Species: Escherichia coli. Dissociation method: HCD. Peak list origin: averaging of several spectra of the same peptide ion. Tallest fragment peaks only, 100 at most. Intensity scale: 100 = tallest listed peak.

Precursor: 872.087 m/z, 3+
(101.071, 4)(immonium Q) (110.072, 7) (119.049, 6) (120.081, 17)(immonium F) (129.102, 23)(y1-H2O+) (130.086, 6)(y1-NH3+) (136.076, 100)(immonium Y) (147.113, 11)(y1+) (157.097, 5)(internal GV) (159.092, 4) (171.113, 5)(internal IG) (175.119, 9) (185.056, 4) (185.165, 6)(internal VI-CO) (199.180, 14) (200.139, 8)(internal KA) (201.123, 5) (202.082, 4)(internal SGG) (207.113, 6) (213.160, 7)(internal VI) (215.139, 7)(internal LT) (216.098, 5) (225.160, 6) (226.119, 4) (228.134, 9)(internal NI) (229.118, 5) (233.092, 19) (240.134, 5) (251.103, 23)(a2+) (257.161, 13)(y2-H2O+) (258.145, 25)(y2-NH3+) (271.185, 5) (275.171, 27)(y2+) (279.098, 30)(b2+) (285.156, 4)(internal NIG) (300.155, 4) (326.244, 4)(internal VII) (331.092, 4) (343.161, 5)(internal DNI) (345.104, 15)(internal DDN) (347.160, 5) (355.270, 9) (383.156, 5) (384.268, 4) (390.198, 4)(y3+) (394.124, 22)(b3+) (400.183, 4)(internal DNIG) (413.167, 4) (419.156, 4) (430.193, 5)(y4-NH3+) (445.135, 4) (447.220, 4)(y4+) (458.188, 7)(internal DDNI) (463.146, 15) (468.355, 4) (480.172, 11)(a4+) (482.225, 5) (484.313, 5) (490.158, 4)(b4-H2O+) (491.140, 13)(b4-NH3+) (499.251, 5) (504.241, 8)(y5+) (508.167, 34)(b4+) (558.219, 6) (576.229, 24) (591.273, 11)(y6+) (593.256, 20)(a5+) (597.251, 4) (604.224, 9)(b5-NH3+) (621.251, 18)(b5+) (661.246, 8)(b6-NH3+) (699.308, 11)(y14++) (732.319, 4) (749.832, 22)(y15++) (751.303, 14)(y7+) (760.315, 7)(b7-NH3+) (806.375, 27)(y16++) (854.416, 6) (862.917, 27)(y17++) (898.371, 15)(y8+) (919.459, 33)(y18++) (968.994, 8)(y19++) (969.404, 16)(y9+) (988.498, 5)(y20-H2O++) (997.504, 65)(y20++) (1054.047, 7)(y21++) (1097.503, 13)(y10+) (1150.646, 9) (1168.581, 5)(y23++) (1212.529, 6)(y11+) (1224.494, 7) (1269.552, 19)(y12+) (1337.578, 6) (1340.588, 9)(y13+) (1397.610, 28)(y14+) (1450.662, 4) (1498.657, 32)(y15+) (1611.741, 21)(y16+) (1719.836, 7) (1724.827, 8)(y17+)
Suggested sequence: YDDNIGVIILTGAGDKAFC(+57.02)SGGDQK
Reliability: near certain, 99%
Other possibilities: n/a
Calculated mass: 2613.2381 Da
Intensity explained: 78%
Protein match: 1,4-dihydroxy-2-naphthoyl-CoA synthase (menB, P0ABU0)
Position in protein: 65-89
Protein's organism: Escherichia coli